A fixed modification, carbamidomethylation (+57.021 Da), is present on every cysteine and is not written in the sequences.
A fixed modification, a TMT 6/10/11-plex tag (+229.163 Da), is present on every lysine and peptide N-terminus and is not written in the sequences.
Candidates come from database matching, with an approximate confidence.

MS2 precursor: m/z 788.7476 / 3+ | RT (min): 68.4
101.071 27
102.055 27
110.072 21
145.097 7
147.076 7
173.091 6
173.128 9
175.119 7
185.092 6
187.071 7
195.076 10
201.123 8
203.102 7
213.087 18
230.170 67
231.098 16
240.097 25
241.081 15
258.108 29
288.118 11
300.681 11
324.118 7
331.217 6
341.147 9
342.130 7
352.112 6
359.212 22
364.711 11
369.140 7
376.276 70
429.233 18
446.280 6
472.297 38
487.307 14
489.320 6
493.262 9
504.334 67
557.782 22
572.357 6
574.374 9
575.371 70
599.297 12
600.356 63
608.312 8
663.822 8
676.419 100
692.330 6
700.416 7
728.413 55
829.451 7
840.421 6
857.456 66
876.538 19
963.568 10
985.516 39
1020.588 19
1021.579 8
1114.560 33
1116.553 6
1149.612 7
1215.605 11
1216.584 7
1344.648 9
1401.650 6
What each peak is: 376.276: y1, 504.334: y2, 575.371: y3, 676.419: y4, 876.538: y6, 963.568: y7, 1020.588: y8, 359.212: b1, 472.297: b2, 600.356: b3, 728.413: b4, 857.456: b5, 985.516: b6, 1114.560: b7, 1215.605: b8, 1344.648: b9, 487.307: y2-17, 331.217: a1, 572.357: a3, 700.416: a4, 145.097: internal TA-28, 173.091: internal TA, 173.128: internal SL-28, 187.071: internal EG, 201.123: internal SL, 203.102: internal ET-28, 213.087: internal ET-18, 231.098: internal ET, 240.097: internal QE-18, 258.108: internal QE, 288.118: internal TEG, 101.071: Q immonium, 102.055: E immonium, 230.170: intact tag
Proposed sequence: ELQQEQETEGSSLTAQK
Probability: 0.99
Modified residues: only the fixed ones
Chemical formula: C93[13C]8H168N24[15N]2O38
Theoretical neutral mass: 2363.2222 Da
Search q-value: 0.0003
Observed mass: 2363.221 Da

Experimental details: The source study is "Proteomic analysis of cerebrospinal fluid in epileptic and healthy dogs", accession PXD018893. Source organism: Canis lupus familiaris. Recorded for this sample: material: cerebrospinal fluid. The protease used was trypsin. Source instrument: Q Exactive Plus.